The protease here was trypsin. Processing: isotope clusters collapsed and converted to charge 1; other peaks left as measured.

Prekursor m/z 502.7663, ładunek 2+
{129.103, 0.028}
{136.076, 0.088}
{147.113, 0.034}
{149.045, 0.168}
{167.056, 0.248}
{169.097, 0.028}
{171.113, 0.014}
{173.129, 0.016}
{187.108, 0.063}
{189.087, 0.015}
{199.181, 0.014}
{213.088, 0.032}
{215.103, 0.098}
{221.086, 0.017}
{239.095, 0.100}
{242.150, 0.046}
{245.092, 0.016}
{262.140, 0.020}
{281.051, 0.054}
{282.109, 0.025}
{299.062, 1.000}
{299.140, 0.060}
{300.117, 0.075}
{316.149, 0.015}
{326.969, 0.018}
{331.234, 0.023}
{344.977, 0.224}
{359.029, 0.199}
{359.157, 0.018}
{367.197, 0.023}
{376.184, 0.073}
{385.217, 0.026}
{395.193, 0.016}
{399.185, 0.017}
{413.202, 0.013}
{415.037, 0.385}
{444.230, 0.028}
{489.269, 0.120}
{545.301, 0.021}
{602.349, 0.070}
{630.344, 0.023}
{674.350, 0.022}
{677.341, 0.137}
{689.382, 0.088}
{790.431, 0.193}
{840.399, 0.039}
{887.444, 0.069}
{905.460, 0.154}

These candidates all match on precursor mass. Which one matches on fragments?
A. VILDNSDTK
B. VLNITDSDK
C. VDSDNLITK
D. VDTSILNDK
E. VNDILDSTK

D, sequence VDTSILNDK. The b and y ion matches total 2 for A, 3 for B, 4 for C, 10 for D and 2 for E.

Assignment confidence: secure
Peak assignments: 129.10 [y1-H2O] | 147.11 [y1] | 187.11 [a2] | 215.10 [b2] | 262.14 [y2] | 316.15 [b3] | 359.16 [y3-NH3] | 376.18 [y3] | 444.23 [y8-H2O^2] | 489.27 [y4] | 602.35 [y5] | 689.38 [y6] | 790.43 [y7] | 840.40 [b8-H2O] | 887.44 [y8-H2O] | 905.46 [y8]